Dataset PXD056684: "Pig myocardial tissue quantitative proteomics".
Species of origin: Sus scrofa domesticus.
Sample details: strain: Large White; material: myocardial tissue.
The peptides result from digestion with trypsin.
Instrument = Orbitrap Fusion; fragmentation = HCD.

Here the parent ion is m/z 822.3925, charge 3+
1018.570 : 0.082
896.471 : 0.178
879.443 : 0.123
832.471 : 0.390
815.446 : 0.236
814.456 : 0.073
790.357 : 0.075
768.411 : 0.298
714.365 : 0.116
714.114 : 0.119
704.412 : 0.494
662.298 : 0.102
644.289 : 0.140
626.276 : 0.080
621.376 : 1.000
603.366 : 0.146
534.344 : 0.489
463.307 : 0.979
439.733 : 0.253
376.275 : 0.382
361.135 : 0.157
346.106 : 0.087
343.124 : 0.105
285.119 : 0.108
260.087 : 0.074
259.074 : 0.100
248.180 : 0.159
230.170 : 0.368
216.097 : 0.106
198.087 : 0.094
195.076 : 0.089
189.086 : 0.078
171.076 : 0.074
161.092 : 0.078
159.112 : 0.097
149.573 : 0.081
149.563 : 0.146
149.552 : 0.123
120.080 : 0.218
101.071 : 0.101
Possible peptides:
1) TSGDTSLQGSFSSQSVQM(+15.99)SASK(+229.16), good, 90%
PTMs: oxidation on M18 and a TMT 6/10/11-plex tag on K22
Formula: C97[13C]4H166N27[15N]O41S
Mass error: -1.4 ppm
Share of listed intensity explained: 80%
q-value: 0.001
Neutral mass: 2464.156 Da
Order taken from the database: T1-S2, G3-D4, T5-L7, G9-V16
Labelled peaks:
| m/z | ion |
|---|---|
| 101.071 | imm Q |
| 120.080 | imm F |
| 161.092 | a2 |
| 171.076 | b2-H2O |
| 189.086 | b2 |
| 198.087 | internal SQ-H2O |
| 216.097 | internal SQ |
| 230.170 | whole tag |
| 260.087 | internal SGD |
| 343.124 | b4-H2O |
| 361.135 | b4 |
| 376.275 | y1 |
| 439.733 | y6-H2O^2 |
| 463.307 | y2 |
| 534.344 | y3 |
| 603.366 | y4-H2O |
| 621.376 | y4 |
| 644.289 | b7-H2O |
| 662.298 | b7 |
| 704.412 | y5-CH4SO |
| 768.411 | y5 |
| 790.357 | b8 |
| 832.471 | y6-CH4SO |
| 879.443 | y6-NH3 |
| 896.471 | y6 |
| 1018.570 | y8-CH4SO |